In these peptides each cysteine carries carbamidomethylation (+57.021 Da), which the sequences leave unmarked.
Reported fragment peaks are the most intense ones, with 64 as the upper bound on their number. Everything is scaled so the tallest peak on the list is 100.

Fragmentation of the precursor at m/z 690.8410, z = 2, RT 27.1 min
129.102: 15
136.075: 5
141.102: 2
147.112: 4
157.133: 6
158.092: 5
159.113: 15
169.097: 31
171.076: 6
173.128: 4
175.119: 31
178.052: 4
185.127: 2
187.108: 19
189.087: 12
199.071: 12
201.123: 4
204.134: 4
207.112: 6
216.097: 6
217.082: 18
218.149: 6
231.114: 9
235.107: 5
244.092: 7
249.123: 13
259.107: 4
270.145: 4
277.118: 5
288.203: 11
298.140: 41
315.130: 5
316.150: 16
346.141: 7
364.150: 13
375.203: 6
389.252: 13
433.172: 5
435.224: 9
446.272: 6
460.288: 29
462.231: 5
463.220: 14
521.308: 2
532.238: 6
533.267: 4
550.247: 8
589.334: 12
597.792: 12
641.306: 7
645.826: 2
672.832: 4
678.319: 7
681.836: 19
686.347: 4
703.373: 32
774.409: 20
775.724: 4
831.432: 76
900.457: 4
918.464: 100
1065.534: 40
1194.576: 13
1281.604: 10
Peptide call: VSEFSGANEATLR (high, 99%)
Mods: none
Elemental formula: C58H93N17O22
Matched intensity: 86%
Bonds covered: 12 of 12
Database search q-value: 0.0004
Observed mass: 1379.667 Da
Assignments:
129.102: 15 unknown
136.075: 5 unknown
141.102: 2 unknown
147.112: 4 unknown
157.133: 6 unknown
158.092: 5 y1-NH3
159.113: 15 a2
169.097: 31 b2-H2O
171.076: 6 unknown
173.128: 4 unknown
175.119: 31 y1
178.052: 4 unknown
185.127: 2 unknown
187.108: 19 b2
189.087: 12 int. SE-CO
199.071: 12 int. SE-H2O
201.123: 4 unknown
204.134: 4 unknown
207.112: 6 int. FS-CO
216.097: 6 int. SGA
217.082: 18 int. SE
218.149: 6 unknown
231.114: 9 unknown
235.107: 5 int. FS
244.092: 7 int. NE
249.123: 13 int. EF-CO
259.107: 4 int. EF-H2O
270.145: 4 unknown
277.118: 5 int. EF
288.203: 11 y2
298.140: 41 b3-H2O
315.130: 5 int. ANE
316.150: 16 b3
346.141: 7 int. SEF-H2O
364.150: 13 int. SEF
375.203: 6 unknown
389.252: 13 y3
433.172: 5 unknown
435.224: 9 a4
446.272: 6 unknown
460.288: 29 y4
462.231: 5 unknown
463.220: 14 b4
521.308: 2 unknown
532.238: 6 b5-H2O
533.267: 4 y10(2+)
550.247: 8 b5
589.334: 12 y5
597.792: 12 y11(2+)
641.306: 7 y12(2+)
645.826: 2 unknown
672.832: 4 unknown
678.319: 7 unknown
681.836: 19 precursor-H2O(2+)
686.347: 4 y6-NH3
703.373: 32 y6
774.409: 20 y7
775.724: 4 unknown
831.432: 76 y8
900.457: 4 y9-H2O
918.464: 100 y9
1065.534: 40 y10
1194.576: 13 y11
1281.604: 10 y12

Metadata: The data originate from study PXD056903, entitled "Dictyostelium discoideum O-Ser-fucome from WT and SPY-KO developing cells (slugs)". The sample was prepared from Dictyostelium discoideum. O-fucosylated proteins of Dictyostelium discoideum slugs were captured by immunoprecipitation with anti-O-Ser-fucose antibodies. Wild-type AX3 was compared with a spy knockout lacking the O-fucosyltransferase, using three biological replicates with three technical replicates each. Sample conditions: strain: AX3; genotype: wild type; treatment: immunoprecipitation with anti-O-Ser-fucose antibody; extract: anti-FOS immunoprecipitate. The peptides result from digestion with trypsin. Measured on Q Exactive Plus (HCD).